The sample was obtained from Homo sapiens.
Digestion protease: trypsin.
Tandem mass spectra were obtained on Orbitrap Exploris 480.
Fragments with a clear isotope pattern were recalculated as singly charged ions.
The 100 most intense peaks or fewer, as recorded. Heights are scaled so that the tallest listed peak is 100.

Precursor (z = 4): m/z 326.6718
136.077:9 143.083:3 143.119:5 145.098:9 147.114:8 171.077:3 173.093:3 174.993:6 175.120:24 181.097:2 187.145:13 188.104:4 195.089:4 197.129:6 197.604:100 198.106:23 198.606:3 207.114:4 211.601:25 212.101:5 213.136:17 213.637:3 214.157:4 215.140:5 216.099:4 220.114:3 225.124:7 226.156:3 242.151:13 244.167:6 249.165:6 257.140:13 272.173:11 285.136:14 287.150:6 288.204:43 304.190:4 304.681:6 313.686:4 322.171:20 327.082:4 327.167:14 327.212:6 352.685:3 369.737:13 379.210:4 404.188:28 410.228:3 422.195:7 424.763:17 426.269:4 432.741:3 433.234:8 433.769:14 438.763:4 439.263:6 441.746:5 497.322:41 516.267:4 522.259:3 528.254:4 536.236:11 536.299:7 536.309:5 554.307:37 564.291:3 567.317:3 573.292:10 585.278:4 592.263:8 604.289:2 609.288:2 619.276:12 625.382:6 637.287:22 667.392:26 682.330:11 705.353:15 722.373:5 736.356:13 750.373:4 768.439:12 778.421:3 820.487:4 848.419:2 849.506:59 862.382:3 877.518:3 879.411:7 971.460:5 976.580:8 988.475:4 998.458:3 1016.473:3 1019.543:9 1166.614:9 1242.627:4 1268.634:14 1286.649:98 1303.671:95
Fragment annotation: y1 +R = 175.12; y2 +L = 288.20; y3²⁺ +H = 213.14; y4 +E = 554.31; y5 +L = 667.39; y6 +T = 768.44; y7²⁺ +N = 441.75; y8 +H = 1019.54; y9 +F = 1166.61; b2 +HF = 285.14; b3 +H = 422.20; b3²⁺ = 211.60; b4 +N = 536.24; b5 +T = 637.29; b6 +L = 750.37; b7 +E = 879.41; b8 +H = 1016.47; y4-H2O = 536.30; y7-H2O²⁺ = 432.74; y7-NH3²⁺ = 433.23; b3-H2O = 404.19; b5-H2O = 619.28; b7-NH3 = 862.38; b8-H2O = 998.46; a2 = 257.14; a5 = 609.29; a6 = 722.37; a8 = 988.48; p-H2O⁴⁺ = 322.17; p = 1303.67; b3²⁺ iso1 = 212.10; y3²⁺ iso1 = 213.64
Putative peptide: HFHNTLEHLR (confidence 0.99)
Elemental formula: C58H86N20O15
Error: -0.0 ppm
Share of listed intensity explained: 40%
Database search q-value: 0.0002
Protein's organism: Homo sapiens
Stretches of unproven order: none